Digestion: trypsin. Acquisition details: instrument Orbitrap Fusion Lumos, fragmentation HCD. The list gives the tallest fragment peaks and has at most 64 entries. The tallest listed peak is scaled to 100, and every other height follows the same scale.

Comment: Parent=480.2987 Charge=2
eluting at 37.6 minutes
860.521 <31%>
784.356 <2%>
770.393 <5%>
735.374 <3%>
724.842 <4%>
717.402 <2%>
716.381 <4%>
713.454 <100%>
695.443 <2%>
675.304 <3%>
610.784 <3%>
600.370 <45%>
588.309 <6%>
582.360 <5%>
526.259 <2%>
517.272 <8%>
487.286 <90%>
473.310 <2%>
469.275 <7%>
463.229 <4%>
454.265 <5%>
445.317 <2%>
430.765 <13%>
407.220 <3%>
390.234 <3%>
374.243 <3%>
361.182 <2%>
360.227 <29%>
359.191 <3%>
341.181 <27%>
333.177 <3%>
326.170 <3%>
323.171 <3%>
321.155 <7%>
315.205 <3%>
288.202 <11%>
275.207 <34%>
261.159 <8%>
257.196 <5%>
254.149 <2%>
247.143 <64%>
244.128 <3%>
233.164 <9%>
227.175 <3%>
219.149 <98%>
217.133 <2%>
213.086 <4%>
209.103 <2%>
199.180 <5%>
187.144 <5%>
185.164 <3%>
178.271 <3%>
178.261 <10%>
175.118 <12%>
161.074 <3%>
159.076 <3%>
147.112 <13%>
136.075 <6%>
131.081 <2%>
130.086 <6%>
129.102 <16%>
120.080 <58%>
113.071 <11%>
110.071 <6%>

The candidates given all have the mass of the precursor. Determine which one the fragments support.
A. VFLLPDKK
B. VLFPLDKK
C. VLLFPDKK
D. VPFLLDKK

Pick A, VFLLPDKK. Matching b and y ions: 11 for A, 7 for B, 7 for C and 5 for D.

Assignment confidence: secure, 99%
Interpreted peaks:
mz,ion
120.080,F immonium
129.102,y1-H2O
130.086,y1-NH3
147.112,y1
199.180,int LL-CO
213.086,int PD
219.149,a2
227.175,int LL
233.164,int FL-CO
244.128,int DK
247.143,b2
257.196,y2-H2O
261.159,int FL
275.207,y2
326.170,int LPD
341.181,int PDK
360.227,b3
374.243,int FLL
390.234,y3
430.765,y7++
445.317,a4
454.265,int LPDK
469.275,y4-H2O
473.310,b4
487.286,y4
582.360,y5-H2O
600.370,y5
695.443,y6-H2O
713.454,y6
860.521,y7